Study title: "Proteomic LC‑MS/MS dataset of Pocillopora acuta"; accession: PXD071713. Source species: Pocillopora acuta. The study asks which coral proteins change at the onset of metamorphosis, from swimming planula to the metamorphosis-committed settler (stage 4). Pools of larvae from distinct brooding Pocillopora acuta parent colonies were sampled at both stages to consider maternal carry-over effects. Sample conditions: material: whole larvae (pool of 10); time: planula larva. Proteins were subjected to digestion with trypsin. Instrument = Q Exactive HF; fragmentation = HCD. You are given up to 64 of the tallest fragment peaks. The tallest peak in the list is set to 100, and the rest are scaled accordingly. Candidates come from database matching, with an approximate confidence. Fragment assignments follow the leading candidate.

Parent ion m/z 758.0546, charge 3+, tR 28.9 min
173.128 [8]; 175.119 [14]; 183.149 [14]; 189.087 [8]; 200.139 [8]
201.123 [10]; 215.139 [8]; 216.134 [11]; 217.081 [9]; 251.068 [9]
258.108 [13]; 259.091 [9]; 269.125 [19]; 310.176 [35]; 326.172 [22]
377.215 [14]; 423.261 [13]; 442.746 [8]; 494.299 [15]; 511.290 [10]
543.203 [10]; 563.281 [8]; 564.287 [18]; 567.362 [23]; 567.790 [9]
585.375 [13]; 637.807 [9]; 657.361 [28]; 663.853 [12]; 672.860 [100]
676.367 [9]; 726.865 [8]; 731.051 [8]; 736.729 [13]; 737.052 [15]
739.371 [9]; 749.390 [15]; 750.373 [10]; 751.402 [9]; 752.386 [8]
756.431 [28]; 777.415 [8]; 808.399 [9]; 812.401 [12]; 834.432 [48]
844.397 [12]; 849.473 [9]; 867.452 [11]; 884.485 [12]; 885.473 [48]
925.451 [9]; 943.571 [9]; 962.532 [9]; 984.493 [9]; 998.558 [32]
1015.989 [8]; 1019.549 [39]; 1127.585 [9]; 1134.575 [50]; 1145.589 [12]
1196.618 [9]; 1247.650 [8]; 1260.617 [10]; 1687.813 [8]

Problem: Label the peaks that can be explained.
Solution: y2 (310.176), y3 (423.261), b8++ (442.746), y4 (494.299), int. PSDQD (543.203), b10++ (564.287), b5-H2O (567.362), b5 (585.375), b11++ (637.807), y5 (657.361), parent-CH4SO+++ (736.729), parent-NH3+++ (752.386), y6 (756.431), b14++ (808.399), y14-CH4SO++ (812.401), y14++ (844.397), b8-NH3 (867.452), b8 (884.485), y7 (885.473), b16++ (925.451), y8 (998.558), y17++ (1015.989), b10 (1127.585), y9 (1145.589), y10-CH4SO (1196.618), y10 (1260.617), y14 (1687.813)

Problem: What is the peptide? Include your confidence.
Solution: KLSKQPSDQDM(+15.99)LEVYALYK (0.99)

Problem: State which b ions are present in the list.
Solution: b5, b8, b10, b11, b14 and b16.

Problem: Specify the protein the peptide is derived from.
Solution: ACB domain-containing protein (PMEA_00011354, A0AAU9WT36, Pocillopora meandrina), residues 9 to 27.

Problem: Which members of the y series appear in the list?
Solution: y2, y3, y4, y5, y6, y7, y8, y9, y10, y14 and y17.

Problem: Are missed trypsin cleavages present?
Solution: Yes, 2; the enzyme did not cut after K1 and K4.